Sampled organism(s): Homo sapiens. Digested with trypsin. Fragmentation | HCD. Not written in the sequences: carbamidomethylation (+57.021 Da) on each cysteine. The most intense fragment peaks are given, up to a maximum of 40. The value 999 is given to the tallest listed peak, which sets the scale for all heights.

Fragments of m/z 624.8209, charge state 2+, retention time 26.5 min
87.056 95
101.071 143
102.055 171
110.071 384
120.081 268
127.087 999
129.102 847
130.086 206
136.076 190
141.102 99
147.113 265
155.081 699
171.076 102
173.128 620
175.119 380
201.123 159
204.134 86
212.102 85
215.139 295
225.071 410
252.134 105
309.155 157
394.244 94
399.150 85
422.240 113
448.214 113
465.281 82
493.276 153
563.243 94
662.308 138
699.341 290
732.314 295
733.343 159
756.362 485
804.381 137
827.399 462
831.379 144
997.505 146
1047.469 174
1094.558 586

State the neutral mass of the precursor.
1247.627 Da = 2 × (m/z − 1.00728).

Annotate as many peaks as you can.
immonium E 102.055, a_2 127.087, b_2 155.081, y_1 175.119, b_3 252.134, b_4 309.155, a_5 394.244, b_5 422.240, y_4 448.214, a_6 465.281, b_6 493.276, y_7 699.341, y_8 756.362, y_9 827.399, y_11 997.505, y_12 1094.558

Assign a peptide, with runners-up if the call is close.
GPPGLAGPPGESGR (secure)

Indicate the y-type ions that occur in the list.
y1, y4, y7, y8, y9, y11 and y12.